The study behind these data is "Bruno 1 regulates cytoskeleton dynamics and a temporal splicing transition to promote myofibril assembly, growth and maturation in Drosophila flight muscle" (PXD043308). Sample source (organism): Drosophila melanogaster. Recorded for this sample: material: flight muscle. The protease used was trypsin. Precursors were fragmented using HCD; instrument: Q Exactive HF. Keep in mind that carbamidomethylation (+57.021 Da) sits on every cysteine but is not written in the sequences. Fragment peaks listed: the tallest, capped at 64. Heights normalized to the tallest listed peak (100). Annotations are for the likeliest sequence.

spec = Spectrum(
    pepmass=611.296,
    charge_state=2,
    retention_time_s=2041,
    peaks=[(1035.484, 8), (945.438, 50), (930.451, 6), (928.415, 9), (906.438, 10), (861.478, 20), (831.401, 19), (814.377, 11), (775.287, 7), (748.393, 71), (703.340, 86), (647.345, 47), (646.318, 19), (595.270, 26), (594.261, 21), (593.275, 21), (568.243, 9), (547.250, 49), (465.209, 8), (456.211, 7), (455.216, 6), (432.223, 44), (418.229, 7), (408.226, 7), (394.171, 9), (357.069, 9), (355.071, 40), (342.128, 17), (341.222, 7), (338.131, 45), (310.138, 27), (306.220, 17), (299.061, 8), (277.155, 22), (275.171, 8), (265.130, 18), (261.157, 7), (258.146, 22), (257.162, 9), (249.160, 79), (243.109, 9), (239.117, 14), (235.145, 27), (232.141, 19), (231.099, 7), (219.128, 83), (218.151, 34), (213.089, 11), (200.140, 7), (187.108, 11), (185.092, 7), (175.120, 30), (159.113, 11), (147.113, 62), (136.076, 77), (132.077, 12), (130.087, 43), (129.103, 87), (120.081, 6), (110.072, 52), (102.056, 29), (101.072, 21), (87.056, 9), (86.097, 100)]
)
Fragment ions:
m/z 175.120: y1 +R
m/z 232.141: y2 +G
m/z 432.223: y4 +AE
m/z 547.250: y5 +D
m/z 646.318: y6 +V
m/z 703.340: y7 +G
m/z 831.401: y8 +Q
m/z 945.438: y9 +N
m/z 277.155: b2 +LY
m/z 814.377: y8-NH3
m/z 928.415: y9-NH3
m/z 249.160: a2
m/z 86.097: imm(L/I)
m/z 87.056: imm(N)
m/z 101.072: imm(Q)
m/z 102.056: imm(E)
m/z 136.076: imm(Y)
Assignment: LYNQGVDAEGR
Probability correct: 99%
Modifications: none
Chemical formula: C51H80N16O19
Monoisotopic mass: 1220.5786 Da
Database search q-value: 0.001
Neutral mass: 1220.577 Da